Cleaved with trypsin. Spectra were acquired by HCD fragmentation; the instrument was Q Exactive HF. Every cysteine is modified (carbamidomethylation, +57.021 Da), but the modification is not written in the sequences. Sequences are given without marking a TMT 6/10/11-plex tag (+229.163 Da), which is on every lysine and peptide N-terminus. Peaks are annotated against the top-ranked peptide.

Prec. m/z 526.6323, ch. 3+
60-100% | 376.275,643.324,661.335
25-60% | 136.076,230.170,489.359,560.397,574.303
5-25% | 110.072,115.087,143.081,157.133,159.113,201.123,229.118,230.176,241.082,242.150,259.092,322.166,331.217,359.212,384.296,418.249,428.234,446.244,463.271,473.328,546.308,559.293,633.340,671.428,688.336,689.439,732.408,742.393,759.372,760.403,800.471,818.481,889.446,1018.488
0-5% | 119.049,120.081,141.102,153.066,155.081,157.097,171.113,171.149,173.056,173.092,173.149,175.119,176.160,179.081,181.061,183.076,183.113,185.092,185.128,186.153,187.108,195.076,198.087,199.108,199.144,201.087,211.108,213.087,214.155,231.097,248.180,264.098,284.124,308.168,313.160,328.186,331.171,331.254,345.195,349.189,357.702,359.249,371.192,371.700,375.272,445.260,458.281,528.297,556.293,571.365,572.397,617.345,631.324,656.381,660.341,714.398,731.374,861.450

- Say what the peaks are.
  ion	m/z
y1	376.275
y2	489.359
y3	560.397
y4	689.439
y5	818.481
b1	359.212
b2	446.244
b3	574.303
b4	661.335
b5	760.403
b6	889.446
b7	1018.488
y1-NH3	359.249
y4-H2O	671.428
y5-H2O	800.471
b2-H2O	428.234
b3-H2O	556.293
b4-H2O	643.324
b5-H2O	742.393
a1	331.217
a2	418.249
a3	546.308
a4	633.340
a5	732.408
a6	861.450
internal AL-CO	157.133
internal SV-CO	159.113
internal EA-CO	173.092
internal EA-H2O	183.076
internal AL	185.128
internal SV	187.108
internal EA	201.087
internal VE-CO	201.123
internal VE-H2O	211.108
internal VE	229.118
internal EE-CO	231.097
internal EE-H2O	241.082
internal EE	259.092
cleaved tag	230.170

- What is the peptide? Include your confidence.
  ESQSVEEALK (99%)

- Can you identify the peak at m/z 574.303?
  m/z 574.303 is b3: the first 3 residues (ESQ), charge 1+.

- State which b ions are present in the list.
  b1, b2, b3, b4, b5, b6 and b7.

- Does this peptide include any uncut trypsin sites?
  No missed sites.

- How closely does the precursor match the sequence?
  Theoretical m/z 526.6311; mass error +2.3 ppm.